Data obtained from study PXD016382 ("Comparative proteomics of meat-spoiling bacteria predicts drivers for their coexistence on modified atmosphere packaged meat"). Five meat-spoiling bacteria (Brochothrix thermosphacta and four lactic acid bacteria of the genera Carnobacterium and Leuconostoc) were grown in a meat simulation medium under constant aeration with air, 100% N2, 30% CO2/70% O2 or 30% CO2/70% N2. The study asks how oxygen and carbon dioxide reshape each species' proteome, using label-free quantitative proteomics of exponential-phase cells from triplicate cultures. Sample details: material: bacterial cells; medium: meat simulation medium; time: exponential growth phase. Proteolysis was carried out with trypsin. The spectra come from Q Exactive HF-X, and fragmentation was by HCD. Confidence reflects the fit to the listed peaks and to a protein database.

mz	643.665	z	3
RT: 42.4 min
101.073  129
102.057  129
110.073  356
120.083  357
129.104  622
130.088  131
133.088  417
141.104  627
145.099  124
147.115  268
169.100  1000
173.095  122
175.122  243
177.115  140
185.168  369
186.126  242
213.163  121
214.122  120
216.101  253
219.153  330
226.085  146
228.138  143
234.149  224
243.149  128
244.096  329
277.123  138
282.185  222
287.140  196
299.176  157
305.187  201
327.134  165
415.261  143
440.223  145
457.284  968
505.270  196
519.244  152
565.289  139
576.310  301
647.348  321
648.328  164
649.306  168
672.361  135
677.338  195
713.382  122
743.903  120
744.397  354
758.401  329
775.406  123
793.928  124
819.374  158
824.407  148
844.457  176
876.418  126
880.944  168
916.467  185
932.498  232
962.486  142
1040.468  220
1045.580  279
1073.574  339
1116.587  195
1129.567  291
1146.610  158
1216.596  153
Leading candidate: PAIFFHSPEQQAAAEASK [99%]
Elemental formula: C87H129N23O27; Share of listed intensity explained: 45%; Backbone bonds with an ion: 12 of 17; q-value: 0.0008; Organism: Brochothrix thermosphacta; Order not fixed by the main ion series: F4-H6, P8-Q10, A14-E15
Fragment assignments: 147.115 y1, 234.149 y2, 305.187 y3, 505.270 y5, 576.310 y6, 647.348 y7, 775.406 y8, 1129.567 y11, 565.289 y11^2+, 1216.596 y12, 824.407 y15^2+, 880.944 y16^2+, 916.467 y17^2+, 169.100 b2, 282.185 b3, 713.382 b6, 677.338 b12^2+, 129.104 y1-H2O, 130.088 y1-NH3, 141.104 a2, 214.122 int AAA, 519.244 int FFHS, 101.073 Q immonium, 102.057 E immonium, 110.073 H immonium, 120.083 F immonium